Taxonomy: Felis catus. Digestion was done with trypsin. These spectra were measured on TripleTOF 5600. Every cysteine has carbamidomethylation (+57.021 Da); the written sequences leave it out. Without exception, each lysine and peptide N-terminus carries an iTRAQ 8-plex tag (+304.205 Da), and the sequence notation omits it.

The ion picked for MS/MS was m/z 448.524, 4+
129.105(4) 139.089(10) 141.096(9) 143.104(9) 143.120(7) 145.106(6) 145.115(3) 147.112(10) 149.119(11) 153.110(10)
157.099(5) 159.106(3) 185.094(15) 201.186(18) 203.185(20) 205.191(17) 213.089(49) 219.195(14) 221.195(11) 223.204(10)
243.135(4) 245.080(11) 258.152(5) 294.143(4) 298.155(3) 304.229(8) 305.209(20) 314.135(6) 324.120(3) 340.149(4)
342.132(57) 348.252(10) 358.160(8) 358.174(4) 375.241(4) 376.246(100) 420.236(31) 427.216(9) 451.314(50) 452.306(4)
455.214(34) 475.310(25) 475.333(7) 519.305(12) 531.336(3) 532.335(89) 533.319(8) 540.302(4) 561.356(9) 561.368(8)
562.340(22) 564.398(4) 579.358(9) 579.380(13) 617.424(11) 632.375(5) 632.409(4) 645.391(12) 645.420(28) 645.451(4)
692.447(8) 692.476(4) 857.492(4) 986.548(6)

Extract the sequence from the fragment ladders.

The precursor ion at m/z 448.524 carries charge 4+, so its neutral mass is 1790.067 Da.

y series | from C-terminus | start H2O + H+ (19.018):
y1 451.314: +432.296 = K(+304.21)
y2 579.380: +128.066 = Q
y3 692.447: +113.067 = L/I
Last y ion to whole peptide (MH+): 1098.63 = an unresolved gap

Starting from a proton (1.007), the b series reads from the N-terminus:
b1 376.246: +375.239 = A with the terminal +304.21
b2 475.310: +99.064 = V
b3 532.335: +57.025 = G
b4 645.420: +113.085 = L/I
b6 857.492: +212.072 = maybe D + P; order not shown
b7 986.548: +129.056 = E

Across the two ladders, b 986.548 to the complement of y 692.447: 113.09 = L/I

Combined: AVGL{212.072}ELLQK. These steps give only the mass of each gap. I and L are not distinguished.

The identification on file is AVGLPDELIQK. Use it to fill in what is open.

PD accounts for the 212.072 gap (calc. 212.080).
The whole peptide comes to 1790.076 Da, against 1790.067 measured.

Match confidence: 99%
Fragment ions: y_1+ at 451.314, y_2+ at 579.380, y_3+ at 692.447, b_1+ at 376.246, b_2+ at 475.310, b_3+ at 532.335, b_4+ at 645.420, b_6+ at 857.492, b_7+ at 986.548, y_2-NH3+ at 562.340, a_1+ at 348.252, a_4+ at 617.424, internal DEL-H2O at 340.149, internal DEL at 358.160, whole tag at 305.209